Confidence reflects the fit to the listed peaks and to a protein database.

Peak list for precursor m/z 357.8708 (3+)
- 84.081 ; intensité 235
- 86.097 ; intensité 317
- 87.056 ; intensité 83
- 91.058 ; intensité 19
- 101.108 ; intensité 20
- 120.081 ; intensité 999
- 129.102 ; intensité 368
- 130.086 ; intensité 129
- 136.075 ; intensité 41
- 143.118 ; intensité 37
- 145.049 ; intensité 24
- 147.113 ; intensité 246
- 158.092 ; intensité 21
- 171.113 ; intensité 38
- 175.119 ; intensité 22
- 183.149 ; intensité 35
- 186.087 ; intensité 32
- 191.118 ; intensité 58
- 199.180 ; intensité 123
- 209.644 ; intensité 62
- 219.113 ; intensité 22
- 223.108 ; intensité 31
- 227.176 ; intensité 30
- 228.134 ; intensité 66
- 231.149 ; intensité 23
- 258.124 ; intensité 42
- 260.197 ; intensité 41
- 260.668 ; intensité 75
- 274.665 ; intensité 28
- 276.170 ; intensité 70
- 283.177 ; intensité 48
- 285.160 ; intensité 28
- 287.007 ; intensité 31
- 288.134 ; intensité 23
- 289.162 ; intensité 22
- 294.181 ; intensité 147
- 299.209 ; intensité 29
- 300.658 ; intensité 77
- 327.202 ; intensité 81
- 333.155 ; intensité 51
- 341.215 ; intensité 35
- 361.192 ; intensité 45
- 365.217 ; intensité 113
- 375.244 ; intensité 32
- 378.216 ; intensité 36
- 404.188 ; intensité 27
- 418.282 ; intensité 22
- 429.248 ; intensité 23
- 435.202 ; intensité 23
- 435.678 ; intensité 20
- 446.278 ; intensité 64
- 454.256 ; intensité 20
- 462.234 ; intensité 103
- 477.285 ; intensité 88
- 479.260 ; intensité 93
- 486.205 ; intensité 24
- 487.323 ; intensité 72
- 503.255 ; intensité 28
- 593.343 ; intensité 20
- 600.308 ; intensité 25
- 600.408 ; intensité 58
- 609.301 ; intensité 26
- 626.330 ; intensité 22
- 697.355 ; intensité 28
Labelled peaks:
84.081	immonium K-NH3
87.056	immonium N
101.108	immonium K
120.081	immonium F
129.102	y1-H2O
130.086	y1-NH3
143.118	VA-CO internal
147.113	y1
158.092	NA-CO internal
171.113	VA internal
186.087	NA internal
191.118	AF-CO internal
219.113	AF internal
276.170	b2
294.181	y2
299.209	KVA internal
333.155	AFN internal
365.217	y3
418.282	a4
429.248	b4-NH3
446.278	b4
454.256	y8-NH3++
462.234	y4-NH3
479.260	y4
593.343	b5
609.301	y5-NH3
626.330	y5
Best candidate: FKVAFNAFK, probability 99%
Modified residues: none | Elemental formula: C54H78N12O11 | Theoretical neutral mass: 1070.5913 Da | Error: -0.7 ppm | Cleavages seen: 6 of 8 | Taxon: Homo sapiens | Measured neutral mass: 1070.591 Da | Residues whose order the peaks leave open: F1-K2, V3-A4

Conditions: The protease used was trypsin.